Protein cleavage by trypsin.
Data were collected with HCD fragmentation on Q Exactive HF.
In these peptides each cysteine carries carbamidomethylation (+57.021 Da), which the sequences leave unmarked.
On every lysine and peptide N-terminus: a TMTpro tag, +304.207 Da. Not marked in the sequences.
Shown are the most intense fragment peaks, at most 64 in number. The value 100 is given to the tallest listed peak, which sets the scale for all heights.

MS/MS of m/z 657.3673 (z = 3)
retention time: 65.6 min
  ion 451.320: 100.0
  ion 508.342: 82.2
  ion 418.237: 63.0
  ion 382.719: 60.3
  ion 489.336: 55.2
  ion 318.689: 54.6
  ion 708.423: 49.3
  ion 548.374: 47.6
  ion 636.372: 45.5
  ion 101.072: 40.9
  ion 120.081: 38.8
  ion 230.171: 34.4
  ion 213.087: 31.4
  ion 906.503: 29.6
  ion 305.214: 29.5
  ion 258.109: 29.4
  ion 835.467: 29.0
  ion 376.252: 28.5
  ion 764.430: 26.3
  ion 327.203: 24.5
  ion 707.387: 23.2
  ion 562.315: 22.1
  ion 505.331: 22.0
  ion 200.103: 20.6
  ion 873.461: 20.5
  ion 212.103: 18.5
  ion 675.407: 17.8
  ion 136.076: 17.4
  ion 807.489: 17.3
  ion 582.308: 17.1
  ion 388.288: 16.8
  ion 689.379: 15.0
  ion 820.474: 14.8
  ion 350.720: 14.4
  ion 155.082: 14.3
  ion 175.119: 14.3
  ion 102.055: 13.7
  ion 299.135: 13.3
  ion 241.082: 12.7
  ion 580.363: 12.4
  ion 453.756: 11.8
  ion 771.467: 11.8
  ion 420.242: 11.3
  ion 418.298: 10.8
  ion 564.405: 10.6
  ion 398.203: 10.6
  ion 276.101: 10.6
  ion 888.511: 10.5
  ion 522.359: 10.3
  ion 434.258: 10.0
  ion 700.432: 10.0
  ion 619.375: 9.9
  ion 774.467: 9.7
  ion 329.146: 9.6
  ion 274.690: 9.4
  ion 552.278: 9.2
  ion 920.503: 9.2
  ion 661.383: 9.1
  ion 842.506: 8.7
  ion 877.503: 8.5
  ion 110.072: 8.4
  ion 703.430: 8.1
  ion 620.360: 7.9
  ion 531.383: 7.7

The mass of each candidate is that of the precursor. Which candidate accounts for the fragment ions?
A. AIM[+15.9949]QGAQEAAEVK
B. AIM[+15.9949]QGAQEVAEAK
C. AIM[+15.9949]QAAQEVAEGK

Option C.

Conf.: 99%
Ion assignments: 451.320 [y1], 508.342 [y2], 708.423 [y4], 807.489 [y5], 376.252 [b1], 489.336 [b2], 636.372 [b3], 764.430 [b4], 835.467 [b5], 906.503 [b6], 619.375 [y3-H2O], 620.360 [y3-NH3], 700.432 [b4-CH4SO], 771.467 [b5-CH4SO], 842.506 [b6-CH4SO], 258.109 [int(AEG)], 329.146 [int(AQE)], 101.072 [immonium Q], 102.055 [immonium E], 305.214 [whole tag]